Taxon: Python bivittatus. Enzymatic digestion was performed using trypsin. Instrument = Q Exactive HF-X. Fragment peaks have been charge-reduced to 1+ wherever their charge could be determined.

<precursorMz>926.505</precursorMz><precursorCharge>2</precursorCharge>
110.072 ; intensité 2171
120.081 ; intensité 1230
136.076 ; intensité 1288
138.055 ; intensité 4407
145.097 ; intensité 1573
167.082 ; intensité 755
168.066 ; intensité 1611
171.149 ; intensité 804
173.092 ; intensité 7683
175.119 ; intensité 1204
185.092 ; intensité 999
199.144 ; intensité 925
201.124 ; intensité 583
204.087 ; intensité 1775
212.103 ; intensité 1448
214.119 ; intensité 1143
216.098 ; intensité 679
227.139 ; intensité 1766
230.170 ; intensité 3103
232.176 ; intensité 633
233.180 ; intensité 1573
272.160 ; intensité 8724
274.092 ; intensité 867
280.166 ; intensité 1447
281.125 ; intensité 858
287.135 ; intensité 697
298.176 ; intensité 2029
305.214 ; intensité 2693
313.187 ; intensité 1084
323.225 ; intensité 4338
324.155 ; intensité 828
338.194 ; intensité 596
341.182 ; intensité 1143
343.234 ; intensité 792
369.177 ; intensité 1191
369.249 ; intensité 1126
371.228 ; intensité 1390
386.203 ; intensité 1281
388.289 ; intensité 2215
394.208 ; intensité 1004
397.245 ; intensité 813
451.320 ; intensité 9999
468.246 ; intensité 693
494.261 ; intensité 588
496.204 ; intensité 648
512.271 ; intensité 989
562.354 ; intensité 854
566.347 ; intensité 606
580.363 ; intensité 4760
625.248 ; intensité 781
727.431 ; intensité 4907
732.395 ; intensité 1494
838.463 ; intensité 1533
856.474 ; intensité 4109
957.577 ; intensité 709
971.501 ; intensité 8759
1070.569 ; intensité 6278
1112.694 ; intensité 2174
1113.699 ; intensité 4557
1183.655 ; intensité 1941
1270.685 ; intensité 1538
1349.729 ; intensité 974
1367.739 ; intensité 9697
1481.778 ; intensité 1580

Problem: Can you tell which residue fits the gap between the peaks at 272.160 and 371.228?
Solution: The distance between the peaks is 99.068, which fits the residue mass of valine (V), 99.068.

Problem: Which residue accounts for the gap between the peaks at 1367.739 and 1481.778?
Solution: Gap of 114.039 observed, consistent with residue mass 114.043 for asparagine (N).

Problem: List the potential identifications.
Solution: TAVVNPSLVDEFEK(+304.21)
Chance of being right: 0.99

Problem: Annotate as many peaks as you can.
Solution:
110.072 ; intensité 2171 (?)
120.081 ; intensité 1230 (Imm-F)
136.076 ; intensité 1288 (?)
138.055 ; intensité 4407 (?)
145.097 ; intensité 1573 (a2)
167.082 ; intensité 755 (int. PS-H2O)
168.066 ; intensité 1611 (?)
171.149 ; intensité 804 (int. VV-CO)
173.092 ; intensité 7683 (b2)
175.119 ; intensité 1204 (?)
185.092 ; intensité 999 (int. PS)
199.144 ; intensité 925 (int. VV)
201.124 ; intensité 583 (int. SL)
204.087 ; intensité 1775 (?)
212.103 ; intensité 1448 (int. NP)
214.119 ; intensité 1143 (int. VN)
216.098 ; intensité 679 (?)
227.139 ; intensité 1766 (?)
230.170 ; intensité 3103 (?)
232.176 ; intensité 633 (?)
233.180 ; intensité 1573 (?)
272.160 ; intensité 8724 (b3)
274.092 ; intensité 867 (?)
280.166 ; intensité 1447 (int. PSL-H2O)
281.125 ; intensité 858 (?)
287.135 ; intensité 697 (?)
298.176 ; intensité 2029 (int. PSL)
305.214 ; intensité 2693 (whole tag)
313.187 ; intensité 1084 (int. VVN)
323.225 ; intensité 4338 (?)
324.155 ; intensité 828 (?)
338.194 ; intensité 596 (?)
341.182 ; intensité 1143 (?)
343.234 ; intensité 792 (a4)
369.177 ; intensité 1191 (?)
369.249 ; intensité 1126 (?)
371.228 ; intensité 1390 (b4)
386.203 ; intensité 1281 (?)
388.289 ; intensité 2215 (?)
394.208 ; intensité 1004 (?)
397.245 ; intensité 813 (int. PSLV)
451.320 ; intensité 9999 (y1)
468.246 ; intensité 693 (b5-NH3)
494.261 ; intensité 588 (?)
496.204 ; intensité 648 (?)
512.271 ; intensité 989 (int. PSLVD)
562.354 ; intensité 854 (y2-H2O)
566.347 ; intensité 606 (?)
580.363 ; intensité 4760 (y2)
625.248 ; intensité 781 (?)
727.431 ; intensité 4907 (y3)
732.395 ; intensité 1494 (y10-H2O^2)
838.463 ; intensité 1533 (y4-H2O)
856.474 ; intensité 4109 (y4)
957.577 ; intensité 709 (?)
971.501 ; intensité 8759 (y5)
1070.569 ; intensité 6278 (y6)
1112.694 ; intensité 2174 (?)
1113.699 ; intensité 4557 (?)
1183.655 ; intensité 1941 (y7)
1270.685 ; intensité 1538 (y8)
1349.729 ; intensité 974 (y9-H2O)
1367.739 ; intensité 9697 (y9)
1481.778 ; intensité 1580 (y10)

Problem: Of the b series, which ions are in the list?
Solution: b2, b3 and b4.

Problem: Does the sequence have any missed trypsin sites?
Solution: Zero.

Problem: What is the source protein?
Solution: ATP synthase subunit d, mitochondrial (ATP5PD, A0A9F5MX11), residues 59 to 72.